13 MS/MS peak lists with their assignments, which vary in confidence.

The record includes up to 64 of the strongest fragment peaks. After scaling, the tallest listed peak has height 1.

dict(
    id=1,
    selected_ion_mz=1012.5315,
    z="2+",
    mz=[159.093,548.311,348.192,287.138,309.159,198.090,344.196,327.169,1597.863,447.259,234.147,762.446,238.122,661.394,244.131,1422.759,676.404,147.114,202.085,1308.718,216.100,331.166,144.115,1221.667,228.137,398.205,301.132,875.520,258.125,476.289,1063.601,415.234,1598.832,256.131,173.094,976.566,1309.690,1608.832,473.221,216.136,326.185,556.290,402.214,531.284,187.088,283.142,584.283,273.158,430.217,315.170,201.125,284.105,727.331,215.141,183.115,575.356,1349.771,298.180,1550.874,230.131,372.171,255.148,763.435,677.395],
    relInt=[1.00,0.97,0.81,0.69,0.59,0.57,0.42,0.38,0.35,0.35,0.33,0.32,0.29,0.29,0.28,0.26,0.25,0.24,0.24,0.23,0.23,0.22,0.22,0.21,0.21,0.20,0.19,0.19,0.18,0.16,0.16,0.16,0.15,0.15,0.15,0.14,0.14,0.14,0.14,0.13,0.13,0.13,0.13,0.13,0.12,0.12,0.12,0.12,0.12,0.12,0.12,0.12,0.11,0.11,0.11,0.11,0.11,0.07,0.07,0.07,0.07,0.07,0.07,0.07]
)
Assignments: none
First choice: no peptide assigned
Measured neutral mass: 2023.048 Da

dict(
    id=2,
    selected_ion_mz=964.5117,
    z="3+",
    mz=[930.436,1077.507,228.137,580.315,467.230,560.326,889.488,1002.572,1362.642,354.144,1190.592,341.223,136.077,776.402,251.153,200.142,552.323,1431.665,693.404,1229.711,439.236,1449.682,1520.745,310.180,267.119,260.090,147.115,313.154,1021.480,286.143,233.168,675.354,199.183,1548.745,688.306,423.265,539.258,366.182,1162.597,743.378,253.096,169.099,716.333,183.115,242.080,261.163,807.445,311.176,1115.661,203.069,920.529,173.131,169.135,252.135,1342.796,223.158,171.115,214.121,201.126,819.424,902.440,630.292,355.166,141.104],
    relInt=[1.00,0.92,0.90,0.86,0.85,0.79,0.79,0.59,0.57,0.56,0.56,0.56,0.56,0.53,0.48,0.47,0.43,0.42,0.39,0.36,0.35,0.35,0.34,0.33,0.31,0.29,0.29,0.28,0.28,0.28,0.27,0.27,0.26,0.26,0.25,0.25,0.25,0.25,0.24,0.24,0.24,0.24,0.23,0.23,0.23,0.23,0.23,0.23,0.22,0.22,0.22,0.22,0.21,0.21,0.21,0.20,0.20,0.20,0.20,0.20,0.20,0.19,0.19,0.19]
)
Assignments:
immonium Y 136.08
y1 147.12
int(LG) 171.12
int(LN-CO) 200.14
int(DS) 203.07
int(HL-CO) 223.16
int(LN) 228.14
int(FL-CO) 233.17
int(GDS-H2O) 242.08
int(HL) 251.15
int(DH) 253.10
int(GDS) 260.09
int(FL) 261.16
int(LGD) 286.14
y2 310.18
int(LNL) 341.22
int(TDH) 354.14
int(DHL) 366.18
y3 423.27
int(ITDH) 467.23
b9++ 539.26
y4 560.33
y5 675.35
b6 688.31
b13-H2O++ 716.33
y6 776.40
y7 889.49
a8 902.44
b8 930.44
y8 1002.57
b9 1077.51
y9 1115.66
a10 1162.60
b10 1190.59
y10 1229.71
y11 1342.80
b12 1362.64
b13-H2O 1431.67
b13 1449.68
a14 1520.75
b14 1548.75
First choice: SSNNERLEFLGDSVLNLIITDHLYK as its M+1 isotope - 0.90
Modifications: none
Calculated monoisotopic mass: 2889.4872 Da
Intensity explained: 73%
Bond coverage: 17 of 24
Measured neutral mass: 2890.513 Da (M+1 peak)
Residues the ladder does not order: S1-R6, L7-E8, G11-D12

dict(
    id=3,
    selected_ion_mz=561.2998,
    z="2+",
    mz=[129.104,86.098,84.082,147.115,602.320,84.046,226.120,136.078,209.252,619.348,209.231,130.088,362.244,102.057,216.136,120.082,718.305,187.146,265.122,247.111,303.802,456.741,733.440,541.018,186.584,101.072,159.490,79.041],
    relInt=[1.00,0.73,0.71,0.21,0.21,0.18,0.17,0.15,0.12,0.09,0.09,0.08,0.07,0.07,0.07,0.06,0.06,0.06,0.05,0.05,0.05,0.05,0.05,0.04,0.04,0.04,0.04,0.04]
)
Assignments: none
First choice: unidentified
Measured neutral mass: 1120.585 Da

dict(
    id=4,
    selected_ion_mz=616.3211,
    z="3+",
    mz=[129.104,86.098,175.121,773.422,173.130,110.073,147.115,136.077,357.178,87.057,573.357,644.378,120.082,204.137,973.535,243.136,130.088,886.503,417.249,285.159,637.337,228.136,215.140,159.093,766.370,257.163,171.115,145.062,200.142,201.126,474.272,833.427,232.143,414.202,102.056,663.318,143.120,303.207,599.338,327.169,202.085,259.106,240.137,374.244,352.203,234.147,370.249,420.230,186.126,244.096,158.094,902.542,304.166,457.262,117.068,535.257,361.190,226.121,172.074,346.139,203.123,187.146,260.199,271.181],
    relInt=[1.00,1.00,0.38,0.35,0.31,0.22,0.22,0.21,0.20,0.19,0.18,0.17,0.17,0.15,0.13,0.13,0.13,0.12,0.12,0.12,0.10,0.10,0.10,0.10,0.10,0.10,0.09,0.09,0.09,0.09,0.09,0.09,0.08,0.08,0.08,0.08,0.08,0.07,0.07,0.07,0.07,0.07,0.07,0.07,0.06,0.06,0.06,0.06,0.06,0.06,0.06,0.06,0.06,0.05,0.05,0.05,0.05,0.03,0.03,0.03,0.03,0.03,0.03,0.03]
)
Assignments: none
First choice: unknown
Measured neutral mass: 1845.941 Da

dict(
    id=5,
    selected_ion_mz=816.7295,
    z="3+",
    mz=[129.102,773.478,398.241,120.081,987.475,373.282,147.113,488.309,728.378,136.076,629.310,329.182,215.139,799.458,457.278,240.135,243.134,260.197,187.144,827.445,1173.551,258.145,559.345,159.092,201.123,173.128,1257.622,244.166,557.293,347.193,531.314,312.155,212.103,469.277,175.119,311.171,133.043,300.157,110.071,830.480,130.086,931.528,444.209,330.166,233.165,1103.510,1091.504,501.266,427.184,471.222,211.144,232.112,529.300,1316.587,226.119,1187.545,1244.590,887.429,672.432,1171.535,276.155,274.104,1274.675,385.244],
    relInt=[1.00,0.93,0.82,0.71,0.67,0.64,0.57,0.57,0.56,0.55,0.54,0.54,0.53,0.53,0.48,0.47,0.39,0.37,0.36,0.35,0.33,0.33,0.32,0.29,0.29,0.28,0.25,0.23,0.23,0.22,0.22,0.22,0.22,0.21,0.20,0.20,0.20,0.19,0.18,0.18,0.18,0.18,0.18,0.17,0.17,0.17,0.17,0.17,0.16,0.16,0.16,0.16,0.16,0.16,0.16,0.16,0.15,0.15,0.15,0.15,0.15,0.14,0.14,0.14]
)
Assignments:
y1-H2O 129.10
y1-NH3 130.09
immonium C(cam) 133.04
y1 147.11
immonium W 159.09
a2 187.14
b2 215.14
int(APG) 226.12
y2 244.17
int(LSQ-H2O) 311.17
int(LSQ) 329.18
y4 398.24
int(SNEI) 444.21
y5 469.28
b5 501.27
y6 629.31
y7 728.38
y8 827.45
y9 987.48
b10 1091.50
y10 1173.55
y11 1244.59
b12-H2O 1257.62
First choice: TLSQAIM[Oxidation]SNEIAWC[Carbamidomethyl]VVC[Carbamidomethyl]APGPK - 0.99
Modifications: oxidation on M7, carbamidomethylation on C14 and carbamidomethylation on C17
Calculated monoisotopic mass: 2447.1647 Da
Intensity explained: 43%
Bond coverage: 13 of 21
Measured neutral mass: 2447.167 Da
Residues the ladder does not order: T1-L2, S3-A5, I6-E10, P19-G20

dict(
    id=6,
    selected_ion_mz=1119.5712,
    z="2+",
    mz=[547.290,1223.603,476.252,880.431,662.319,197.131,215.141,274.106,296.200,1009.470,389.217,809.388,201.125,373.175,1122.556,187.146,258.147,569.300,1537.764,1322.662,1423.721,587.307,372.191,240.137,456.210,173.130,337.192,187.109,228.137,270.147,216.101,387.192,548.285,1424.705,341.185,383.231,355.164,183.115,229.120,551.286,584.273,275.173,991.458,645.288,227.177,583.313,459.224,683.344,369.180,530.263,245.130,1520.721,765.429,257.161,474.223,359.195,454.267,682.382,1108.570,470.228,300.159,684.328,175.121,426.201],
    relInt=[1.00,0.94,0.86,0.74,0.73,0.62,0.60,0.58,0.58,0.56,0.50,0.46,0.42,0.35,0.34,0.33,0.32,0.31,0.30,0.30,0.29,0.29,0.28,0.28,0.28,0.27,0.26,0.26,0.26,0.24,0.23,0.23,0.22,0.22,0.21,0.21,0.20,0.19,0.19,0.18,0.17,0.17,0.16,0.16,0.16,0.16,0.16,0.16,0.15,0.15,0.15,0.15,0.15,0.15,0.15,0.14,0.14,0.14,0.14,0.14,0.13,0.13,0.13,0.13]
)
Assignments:
int(TV-CO) 173.13
int(TV-H2O) 183.12
int(VS) 187.11
a2 187.15
b2-H2O 197.13
int(TV) 201.13
b2 215.14
int(NT) 216.10
int(LN) 228.14
int(DL) 229.12
y2-H2O 257.16
y2-NH3 258.15
int(SAD) 274.11
y2 275.17
b3-H2O 296.20
int(ADL) 300.16
int(TVSA) 359.20
y3-NH3 372.19
int(VSAD) 373.18
b4-H2O 383.23
int(SADL) 387.19
y3 389.22
b5-H2O 454.27
y4-NH3 459.22
y4 476.25
y5-NH3 530.26
y5 547.29
y5 M+1 548.29
b6-H2O 569.30
b6 587.31
y6-NH3 645.29
y6 662.32
b7-H2O 682.38
y7 809.39
y8 880.43
y9-H2O 991.46
y9 1009.47
y10 1122.56
y11 1223.60
y12 1322.66
y13 1423.72
y13 M+1 1424.71
y14 1537.76
First choice: LTVSADLNTVTLEAFDASNQK as its M+1 isotope - 0.85
Modifications: none
Calculated monoisotopic mass: 2236.1223 Da
Intensity explained: 81%
Bond coverage: 15 of 20
Measured neutral mass: 2237.128 Da (M+1 peak)
Residues the ladder does not order: L1-T2, V3-D6, Q20-K21

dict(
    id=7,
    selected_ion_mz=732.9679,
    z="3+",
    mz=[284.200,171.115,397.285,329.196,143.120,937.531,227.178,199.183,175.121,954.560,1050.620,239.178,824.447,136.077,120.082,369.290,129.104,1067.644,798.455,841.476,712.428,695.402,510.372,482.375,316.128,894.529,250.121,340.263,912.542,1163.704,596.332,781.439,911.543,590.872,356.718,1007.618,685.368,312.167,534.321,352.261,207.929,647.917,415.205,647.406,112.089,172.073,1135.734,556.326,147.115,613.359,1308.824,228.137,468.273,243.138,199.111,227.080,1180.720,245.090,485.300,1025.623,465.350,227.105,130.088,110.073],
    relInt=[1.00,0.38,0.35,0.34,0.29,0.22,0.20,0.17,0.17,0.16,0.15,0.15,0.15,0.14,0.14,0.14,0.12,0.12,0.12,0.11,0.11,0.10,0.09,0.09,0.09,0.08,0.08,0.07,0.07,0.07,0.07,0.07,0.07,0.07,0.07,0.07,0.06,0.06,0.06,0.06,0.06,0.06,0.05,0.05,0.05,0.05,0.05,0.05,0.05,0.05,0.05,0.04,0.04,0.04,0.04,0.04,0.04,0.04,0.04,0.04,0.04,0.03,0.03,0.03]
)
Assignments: none
First choice: unassigned
Measured neutral mass: 2195.882 Da

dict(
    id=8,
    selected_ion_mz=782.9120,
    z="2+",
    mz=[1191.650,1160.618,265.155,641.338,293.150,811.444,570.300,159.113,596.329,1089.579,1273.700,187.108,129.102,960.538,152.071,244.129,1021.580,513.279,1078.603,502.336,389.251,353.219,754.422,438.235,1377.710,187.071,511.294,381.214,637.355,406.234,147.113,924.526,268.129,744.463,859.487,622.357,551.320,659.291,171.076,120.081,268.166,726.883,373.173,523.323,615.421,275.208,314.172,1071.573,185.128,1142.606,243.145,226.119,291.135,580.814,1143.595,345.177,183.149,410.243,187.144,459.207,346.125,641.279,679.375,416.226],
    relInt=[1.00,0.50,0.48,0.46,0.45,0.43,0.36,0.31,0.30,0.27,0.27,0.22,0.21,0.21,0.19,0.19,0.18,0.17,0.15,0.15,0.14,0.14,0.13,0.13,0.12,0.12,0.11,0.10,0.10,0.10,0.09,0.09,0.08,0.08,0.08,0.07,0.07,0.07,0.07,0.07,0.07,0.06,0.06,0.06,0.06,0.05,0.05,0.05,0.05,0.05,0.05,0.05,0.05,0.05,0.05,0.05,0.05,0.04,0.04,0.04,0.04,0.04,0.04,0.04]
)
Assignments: none
First choice: no peptide assigned
Measured neutral mass: 1563.809 Da

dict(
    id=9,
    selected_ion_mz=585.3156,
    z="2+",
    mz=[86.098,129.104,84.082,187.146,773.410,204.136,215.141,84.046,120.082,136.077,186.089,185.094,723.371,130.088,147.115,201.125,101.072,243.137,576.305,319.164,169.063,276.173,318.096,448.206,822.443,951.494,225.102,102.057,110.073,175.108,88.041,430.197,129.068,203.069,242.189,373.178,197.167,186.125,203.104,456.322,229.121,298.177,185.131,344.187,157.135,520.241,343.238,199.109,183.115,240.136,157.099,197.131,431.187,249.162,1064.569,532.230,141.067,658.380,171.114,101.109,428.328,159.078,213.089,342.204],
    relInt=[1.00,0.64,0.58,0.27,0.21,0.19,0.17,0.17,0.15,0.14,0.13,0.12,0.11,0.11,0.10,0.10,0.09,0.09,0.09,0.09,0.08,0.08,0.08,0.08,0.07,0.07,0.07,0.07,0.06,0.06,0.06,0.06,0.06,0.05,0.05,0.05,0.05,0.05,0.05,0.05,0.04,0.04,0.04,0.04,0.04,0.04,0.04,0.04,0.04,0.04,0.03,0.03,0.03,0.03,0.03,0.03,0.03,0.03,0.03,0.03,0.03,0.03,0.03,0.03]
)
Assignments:
immonium K-NH3 84.08
immonium L/I 86.10
immonium D 88.04
a1 101.11
immonium F 120.08
y1-H2O 129.10
y1-NH3 130.09
y1 147.12
y2-H2O 186.13
y2 204.14
b2 242.19
y3 319.16
b3 343.24
First choice: KLTFSIC[Carbamidomethyl]DGK as its M+1 isotope - 0.99
Modifications: carbamidomethylation on C7
Calculated monoisotopic mass: 1167.5958 Da
Intensity explained: 47%
Bond coverage: 5 of 9
Measured neutral mass: 1168.617 Da (M+1 peak)
Residues the ladder does not order: K1-L2, F4-C7

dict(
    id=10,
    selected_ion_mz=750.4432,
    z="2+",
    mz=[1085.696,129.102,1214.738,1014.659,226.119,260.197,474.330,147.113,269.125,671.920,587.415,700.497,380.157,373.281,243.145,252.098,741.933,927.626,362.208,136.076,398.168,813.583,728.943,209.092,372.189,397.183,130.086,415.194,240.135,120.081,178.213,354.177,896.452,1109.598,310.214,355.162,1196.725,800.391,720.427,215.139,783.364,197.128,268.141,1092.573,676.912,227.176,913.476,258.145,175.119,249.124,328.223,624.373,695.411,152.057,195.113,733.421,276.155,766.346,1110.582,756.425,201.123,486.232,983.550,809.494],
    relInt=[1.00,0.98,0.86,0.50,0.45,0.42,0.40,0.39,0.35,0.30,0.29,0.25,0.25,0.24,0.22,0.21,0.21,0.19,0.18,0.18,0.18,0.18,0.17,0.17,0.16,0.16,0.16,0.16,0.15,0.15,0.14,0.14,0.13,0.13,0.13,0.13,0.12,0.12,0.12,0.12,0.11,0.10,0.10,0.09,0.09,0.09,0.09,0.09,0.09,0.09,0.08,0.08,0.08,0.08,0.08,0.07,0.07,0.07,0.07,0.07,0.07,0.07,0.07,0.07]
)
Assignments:
y1-H2O 129.10
y1-NH3 130.09
y1 147.11
int(LT-H2O) 197.13
int(LT) 215.14
int(LL) 227.18
a2 258.15
y2 260.20
int(LLT-H2O) 310.21
int(LLT) 328.22
y3 373.28
y4 474.33
y5 587.42
y12++ 671.92
y6 700.50
precursor-NH3++ 741.93
y7 813.58
y8 927.63
y9 1014.66
y10 1085.70
y11-H2O 1196.73
y11 1214.74
First choice: [Acetyl]-N[Deamidated]KEASNLLLTLIK - 0.90
Modifications: acetylation on the N-terminus and deamidation on N1
Calculated monoisotopic mass: 1498.8607 Da
Intensity explained: 56%
Bond coverage: 12 of 12
Measured neutral mass: 1498.872 Da
Residues the ladder does not order: none

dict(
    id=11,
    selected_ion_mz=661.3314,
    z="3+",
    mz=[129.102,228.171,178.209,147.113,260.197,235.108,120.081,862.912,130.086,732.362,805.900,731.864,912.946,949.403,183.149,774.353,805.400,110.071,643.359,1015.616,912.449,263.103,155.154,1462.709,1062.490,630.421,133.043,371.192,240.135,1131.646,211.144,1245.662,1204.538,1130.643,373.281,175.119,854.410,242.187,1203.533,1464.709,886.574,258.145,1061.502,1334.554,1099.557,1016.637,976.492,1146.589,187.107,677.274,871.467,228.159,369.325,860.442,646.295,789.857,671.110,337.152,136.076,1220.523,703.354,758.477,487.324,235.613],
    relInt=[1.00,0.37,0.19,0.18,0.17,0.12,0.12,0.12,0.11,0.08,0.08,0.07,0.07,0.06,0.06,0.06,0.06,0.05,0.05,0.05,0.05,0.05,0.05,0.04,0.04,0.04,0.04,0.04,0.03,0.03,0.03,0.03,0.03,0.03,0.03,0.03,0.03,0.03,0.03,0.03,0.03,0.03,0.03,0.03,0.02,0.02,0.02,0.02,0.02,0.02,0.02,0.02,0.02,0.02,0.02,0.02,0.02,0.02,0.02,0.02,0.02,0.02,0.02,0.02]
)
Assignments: none
First choice: no peptide assigned
Measured neutral mass: 1980.972 Da

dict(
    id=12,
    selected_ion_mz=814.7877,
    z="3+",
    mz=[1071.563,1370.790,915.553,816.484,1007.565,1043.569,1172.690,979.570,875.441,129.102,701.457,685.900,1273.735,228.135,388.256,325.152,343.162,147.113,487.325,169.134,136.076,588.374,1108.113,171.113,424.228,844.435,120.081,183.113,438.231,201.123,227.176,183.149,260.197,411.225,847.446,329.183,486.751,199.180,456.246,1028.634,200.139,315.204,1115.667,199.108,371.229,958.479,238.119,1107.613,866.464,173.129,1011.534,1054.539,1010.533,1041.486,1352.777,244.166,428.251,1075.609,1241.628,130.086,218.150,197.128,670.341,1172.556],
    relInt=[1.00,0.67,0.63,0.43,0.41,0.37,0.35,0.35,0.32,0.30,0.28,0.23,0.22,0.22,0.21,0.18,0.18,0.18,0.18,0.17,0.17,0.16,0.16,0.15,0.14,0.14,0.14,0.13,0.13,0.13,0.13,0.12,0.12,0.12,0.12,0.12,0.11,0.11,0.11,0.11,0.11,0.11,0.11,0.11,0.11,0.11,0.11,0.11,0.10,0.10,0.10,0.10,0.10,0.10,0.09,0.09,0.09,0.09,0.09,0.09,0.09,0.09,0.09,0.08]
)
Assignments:
y1-H2O 129.10
y1-NH3 130.09
y1 147.11
int(VP-CO) 169.13
int(PT-CO) 171.11
int(SI-CO) 173.13
int(SI-H2O) 183.11
int(VP) 197.13
int(PT) 199.11
a2 200.14
int(SI) 201.12
b2 228.14
y4++ 244.17
y2 260.20
int(TVQ) 329.18
int(PTGS) 343.16
y3-NH3 371.23
y3 388.26
int(PTGSI) 456.25
b9++ 486.75
y4 487.33
y5 588.37
y13++ 685.90
y6 701.46
y7 816.48
a8 847.45
b8 875.44
y8 915.55
b10-CH4SO 1007.57
y9 1028.63
a10 1043.57
b10-NH3 1054.54
b10 1071.56
y21-CH4SO++ 1075.61
y21++ 1107.61
y21++ M+1 1108.11
y10 1115.67
y11 1172.69
y12 1273.74
y13-H2O 1352.78
y13 1370.79
First choice: LNGTSM[Oxidation]RVPVPTGSIVDLTVQLK as its M+1 isotope - 0.99
Modifications: oxidation on M6
Calculated monoisotopic mass: 2440.3359 Da
Intensity explained: 76%
Bond coverage: 16 of 22
Measured neutral mass: 2441.341 Da (M+1 peak)
Residues the ladder does not order: L1-N2, G3-V8

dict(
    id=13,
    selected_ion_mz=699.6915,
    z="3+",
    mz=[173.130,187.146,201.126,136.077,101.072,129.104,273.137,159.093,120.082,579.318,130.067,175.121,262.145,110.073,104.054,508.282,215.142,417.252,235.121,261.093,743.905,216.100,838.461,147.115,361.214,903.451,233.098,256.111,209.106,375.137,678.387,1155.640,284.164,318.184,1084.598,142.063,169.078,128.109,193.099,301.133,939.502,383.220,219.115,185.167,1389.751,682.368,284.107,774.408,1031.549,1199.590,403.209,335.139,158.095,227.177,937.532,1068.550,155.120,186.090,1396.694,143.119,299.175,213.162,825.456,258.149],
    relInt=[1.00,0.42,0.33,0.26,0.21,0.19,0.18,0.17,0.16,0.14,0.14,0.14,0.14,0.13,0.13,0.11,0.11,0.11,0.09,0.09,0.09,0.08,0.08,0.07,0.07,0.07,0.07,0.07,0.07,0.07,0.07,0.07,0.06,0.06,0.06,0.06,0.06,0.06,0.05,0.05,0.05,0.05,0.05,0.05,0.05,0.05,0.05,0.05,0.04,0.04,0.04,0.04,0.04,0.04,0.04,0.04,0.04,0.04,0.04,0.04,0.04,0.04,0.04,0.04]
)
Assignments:
immonium H 110.07
immonium F 120.08
a1 128.11
immonium Y 136.08
y1-NH3 158.10
y1 175.12
y3 383.22
y6 682.37
y14++ 743.91
y8 838.46
y9 937.53
y10 1084.60
y11 1155.64
y13 1389.75
First choice: [Acetyl]-ILVY[Phospho]PPHAFVGVGLEHAR - 0.99
Modifications: acetylation on the N-terminus and phosphorylation on Y4
Calculated monoisotopic mass: 2096.0608 Da
Intensity explained: 19%
Bond coverage: 9 of 17
Measured neutral mass: 2096.053 Da
Residues the ladder does not order: I1-Y4, P6-H7, G11-V12, G13-E15, H16-A17

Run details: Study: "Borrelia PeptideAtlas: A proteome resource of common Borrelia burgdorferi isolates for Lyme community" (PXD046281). Organism: Borreliella burgdorferi. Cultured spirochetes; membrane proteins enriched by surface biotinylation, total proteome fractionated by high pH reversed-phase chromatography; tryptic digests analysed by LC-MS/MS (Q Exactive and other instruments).